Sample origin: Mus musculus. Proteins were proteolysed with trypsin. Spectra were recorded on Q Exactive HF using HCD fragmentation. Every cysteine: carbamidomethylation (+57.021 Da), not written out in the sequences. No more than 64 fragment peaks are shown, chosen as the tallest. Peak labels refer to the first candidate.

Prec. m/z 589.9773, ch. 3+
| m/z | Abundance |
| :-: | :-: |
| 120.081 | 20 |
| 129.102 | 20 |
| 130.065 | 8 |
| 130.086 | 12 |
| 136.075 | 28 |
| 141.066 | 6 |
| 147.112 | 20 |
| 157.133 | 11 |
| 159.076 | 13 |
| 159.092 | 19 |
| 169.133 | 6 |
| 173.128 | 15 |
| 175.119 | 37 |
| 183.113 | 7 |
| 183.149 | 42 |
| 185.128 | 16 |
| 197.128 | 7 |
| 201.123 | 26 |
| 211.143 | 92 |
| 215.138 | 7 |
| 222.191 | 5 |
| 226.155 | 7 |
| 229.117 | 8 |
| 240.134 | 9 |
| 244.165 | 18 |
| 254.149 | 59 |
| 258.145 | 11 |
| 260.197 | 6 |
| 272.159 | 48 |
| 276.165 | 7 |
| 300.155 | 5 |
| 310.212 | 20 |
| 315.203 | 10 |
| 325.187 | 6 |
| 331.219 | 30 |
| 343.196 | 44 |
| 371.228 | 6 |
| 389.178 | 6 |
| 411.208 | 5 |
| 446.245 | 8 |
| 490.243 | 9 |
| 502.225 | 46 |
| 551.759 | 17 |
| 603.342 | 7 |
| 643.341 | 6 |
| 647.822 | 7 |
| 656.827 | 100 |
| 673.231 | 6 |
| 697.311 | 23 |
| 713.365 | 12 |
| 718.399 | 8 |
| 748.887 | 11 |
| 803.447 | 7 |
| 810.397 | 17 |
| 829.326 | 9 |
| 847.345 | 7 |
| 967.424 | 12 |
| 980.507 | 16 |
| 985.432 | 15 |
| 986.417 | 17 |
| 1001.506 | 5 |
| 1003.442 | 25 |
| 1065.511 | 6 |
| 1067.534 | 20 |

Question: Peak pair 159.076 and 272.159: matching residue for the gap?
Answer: Between the peaks lies a gap of 113.083, matching leucine or isoleucine (L/I), for which the residue mass is 113.084.

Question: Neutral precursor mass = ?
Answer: (m/z − 1.00728) × 3 = 1766.910 Da.

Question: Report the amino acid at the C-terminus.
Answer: R, arginine.

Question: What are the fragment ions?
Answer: 175.12 y1, 331.22 y2, 446.25 y3, 389.18 y6^2, 1003.44 y8, 502.23 y8^2, 551.76 y9^2, 656.83 y11^2, 713.37 y12^2, 748.89 y13^2, 159.08 b2, 272.16 b3, 343.20 b4, 985.43 y8-18, 986.42 y8-17, 647.82 y11-18^2, 141.07 b2-18, 254.15 b3-18, 325.19 b4-18, 244.17 a3, 315.20 a4, 157.13 int(LA-28), 169.13 int(VP-28), 173.13 int(SL-28), 183.11 int(SL-18), 183.15 int(IP-28), 185.13 int(LA), 197.13 int(VP), 201.12 int(SL), 211.14 int(IP), 310.21 int(PLV), 673.23 int(PESEDD)

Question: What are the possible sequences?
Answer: ASLAIPLVPESEDDRR, near certain

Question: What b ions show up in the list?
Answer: b2, b3 and b4.